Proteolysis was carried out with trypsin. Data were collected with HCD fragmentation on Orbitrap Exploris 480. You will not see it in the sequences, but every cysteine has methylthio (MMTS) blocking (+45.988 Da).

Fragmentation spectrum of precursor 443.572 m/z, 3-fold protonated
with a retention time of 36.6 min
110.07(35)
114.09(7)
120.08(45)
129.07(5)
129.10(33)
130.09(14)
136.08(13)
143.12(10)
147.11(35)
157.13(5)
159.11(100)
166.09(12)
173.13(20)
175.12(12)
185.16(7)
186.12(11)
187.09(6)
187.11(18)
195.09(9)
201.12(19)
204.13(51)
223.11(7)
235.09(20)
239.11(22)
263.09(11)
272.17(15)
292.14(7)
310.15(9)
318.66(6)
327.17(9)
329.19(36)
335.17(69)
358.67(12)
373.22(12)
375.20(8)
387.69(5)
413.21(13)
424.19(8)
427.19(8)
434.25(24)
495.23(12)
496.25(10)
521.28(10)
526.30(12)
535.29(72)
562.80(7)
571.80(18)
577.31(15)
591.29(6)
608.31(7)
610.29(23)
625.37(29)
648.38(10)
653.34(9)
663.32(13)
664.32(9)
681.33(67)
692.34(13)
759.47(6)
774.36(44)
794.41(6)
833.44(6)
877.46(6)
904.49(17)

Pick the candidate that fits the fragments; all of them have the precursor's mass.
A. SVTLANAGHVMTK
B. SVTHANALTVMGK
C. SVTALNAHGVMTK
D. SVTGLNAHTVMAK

Chosen: B (SVTHANALTVMGK). Matches among the b and y ions: 4 for A, 14 for B, 6 for C and 4 for D.

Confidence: 99%
Matched peaks:
110.07,Imm-H
129.10,y1-H2O
130.09,y1-NH3
147.11,y1
159.11,a2
173.13,VT-CO internal
186.12,y2-H2O
187.11,b2
201.12,VT internal
204.13,y2
239.11,TH internal
292.14,THA-H2O internal
310.15,THA internal
335.17,y3
424.19,THAN internal
434.25,y4
496.25,b5
521.28,y10++
535.29,y5
562.80,y11-H2O++
571.80,y11++
610.29,b6
648.38,y6
653.34,a7
663.32,b7-H2O
681.33,b7
794.41,b8
877.46,b9-H2O
904.49,y9